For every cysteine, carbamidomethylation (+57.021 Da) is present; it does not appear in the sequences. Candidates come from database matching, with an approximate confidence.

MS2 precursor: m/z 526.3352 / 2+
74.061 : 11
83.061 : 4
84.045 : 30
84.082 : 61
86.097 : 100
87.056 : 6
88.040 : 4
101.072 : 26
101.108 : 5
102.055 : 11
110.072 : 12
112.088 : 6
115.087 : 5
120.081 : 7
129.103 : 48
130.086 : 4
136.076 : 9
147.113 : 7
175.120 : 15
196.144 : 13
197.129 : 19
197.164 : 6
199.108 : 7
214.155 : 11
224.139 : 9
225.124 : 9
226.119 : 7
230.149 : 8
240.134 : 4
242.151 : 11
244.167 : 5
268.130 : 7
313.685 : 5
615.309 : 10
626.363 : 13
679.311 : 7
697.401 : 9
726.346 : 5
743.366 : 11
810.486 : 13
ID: KLLN[Deamidated]KHGIK
Match probability: 65%
Alternatives: something else (35%)
Interpreted peaks: 84.082: imm K-NH3; 86.097: imm L/I; 101.108: a1; 110.072: imm H; 129.103: y1-H2O; 130.086: y1-NH3; 147.113: y1; 697.401: y6; 810.486: y7

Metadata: Sample species: Homo sapiens. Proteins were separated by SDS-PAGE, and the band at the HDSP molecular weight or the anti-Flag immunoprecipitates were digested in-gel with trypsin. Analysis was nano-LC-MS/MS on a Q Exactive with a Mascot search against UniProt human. Proteins were proteolysed with trypsin. The instrument in this experiment was Q Exactive HF; ions were fragmented by HCD.